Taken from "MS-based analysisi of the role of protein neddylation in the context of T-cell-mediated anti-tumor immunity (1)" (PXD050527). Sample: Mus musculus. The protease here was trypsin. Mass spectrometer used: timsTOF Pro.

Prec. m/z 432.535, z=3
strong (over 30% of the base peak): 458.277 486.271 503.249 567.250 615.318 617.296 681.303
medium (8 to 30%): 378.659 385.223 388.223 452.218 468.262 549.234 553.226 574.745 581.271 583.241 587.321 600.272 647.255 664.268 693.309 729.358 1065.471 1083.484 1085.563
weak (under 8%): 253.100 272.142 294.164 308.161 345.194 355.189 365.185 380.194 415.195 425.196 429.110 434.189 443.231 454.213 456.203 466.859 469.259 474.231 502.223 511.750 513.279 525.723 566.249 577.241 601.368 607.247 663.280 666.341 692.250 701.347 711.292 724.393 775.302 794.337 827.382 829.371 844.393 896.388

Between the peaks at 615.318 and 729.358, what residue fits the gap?
The gap comes to 114.040. The residue that fits is asparagine (N), residue mass 114.043.

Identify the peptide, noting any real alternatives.
LRDTENDSM(+15.99)AK (good)

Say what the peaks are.
365.19 y3; 452.22 y4; 567.25 y5; 385.22 b3; 486.27 b4; 615.32 b5; 308.16 b5^2; 729.36 b6; 844.39 b7; 388.22 y4-CH4SO; 503.25 y5-CH4SO; 549.23 y5-H2O; 617.30 y6-CH4SO; 663.28 y6-H2O; 664.27 y6-NH3; 583.24 y10-NH3^2; 468.26 b4-H2O; 566.25 b10-H2O^2; 458.28 a4; 587.32 a5

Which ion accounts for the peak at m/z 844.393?
The m/z 844.393 peak is b7, meaning the first 7 residues (LRDTEND), charge 1+.

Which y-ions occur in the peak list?
y3, y4 and y5.

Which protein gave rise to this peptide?
Formin-like protein 1 (Fmnl1, Q9JL26), residues 414 to 424.